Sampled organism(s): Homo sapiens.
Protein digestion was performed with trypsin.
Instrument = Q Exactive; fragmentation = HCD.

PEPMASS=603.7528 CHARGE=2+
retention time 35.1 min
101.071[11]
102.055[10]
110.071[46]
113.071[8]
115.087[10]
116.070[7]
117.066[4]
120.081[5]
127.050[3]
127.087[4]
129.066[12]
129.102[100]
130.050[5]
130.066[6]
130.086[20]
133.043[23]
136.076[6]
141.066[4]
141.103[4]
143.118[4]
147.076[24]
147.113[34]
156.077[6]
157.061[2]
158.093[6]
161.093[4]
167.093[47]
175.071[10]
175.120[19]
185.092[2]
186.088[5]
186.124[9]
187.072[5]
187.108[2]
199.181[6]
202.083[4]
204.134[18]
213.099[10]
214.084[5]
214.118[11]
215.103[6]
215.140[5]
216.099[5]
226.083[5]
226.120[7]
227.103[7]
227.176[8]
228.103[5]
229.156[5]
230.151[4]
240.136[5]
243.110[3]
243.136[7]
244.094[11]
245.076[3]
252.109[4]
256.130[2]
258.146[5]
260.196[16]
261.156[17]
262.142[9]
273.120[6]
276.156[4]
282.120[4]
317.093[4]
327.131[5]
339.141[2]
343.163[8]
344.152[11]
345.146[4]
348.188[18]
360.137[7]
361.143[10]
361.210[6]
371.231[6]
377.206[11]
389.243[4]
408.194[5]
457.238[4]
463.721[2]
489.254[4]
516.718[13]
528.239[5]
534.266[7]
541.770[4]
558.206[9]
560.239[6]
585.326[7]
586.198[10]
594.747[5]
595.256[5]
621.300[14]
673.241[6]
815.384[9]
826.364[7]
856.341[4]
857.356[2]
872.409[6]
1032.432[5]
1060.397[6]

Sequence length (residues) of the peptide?
11 residues.

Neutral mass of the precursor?
With 1.00728 as the proton mass, (m/z − 1.00728) × 2 = 1205.491 Da.

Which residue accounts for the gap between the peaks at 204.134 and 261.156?
gap=57.022; residue=glycine (G); residue mass=57.021

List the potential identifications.
SSC(cam)GH(cam)SWSGGK
Match probability: 90%

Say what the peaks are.
110.071 imm H
129.102 y1-H2O
130.086 y1-NH3
133.043 imm C(cam)
147.076 a2
147.113 y1
157.061 b2-H2O
175.071 b2
186.124 y2-H2O
187.108 y2-NH3
202.083 int SGG
204.134 y2
261.156 y3
317.093 b3-H2O
339.141 int GH(cam)S
348.188 y4
408.194 y7²⁺
516.718 y9²⁺
534.266 y5
558.206 a5
560.239 y10²⁺
586.198 b5
594.747 prec-H2O²⁺
621.300 y6
673.241 b6
815.384 y7
872.409 y8
1032.432 y9
1060.397 b10

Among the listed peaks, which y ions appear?
y1, y2, y3, y4, y5, y6, y7, y8, y9 and y10.

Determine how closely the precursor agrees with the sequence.
The theoretical value, m/z 603.7515, yields a relative error of +2.2 ppm.

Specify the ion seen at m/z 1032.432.
The ion observed at m/z 1032.432 is y9. It represents the last 9 residues (CGHSWSGGK), charge 1+.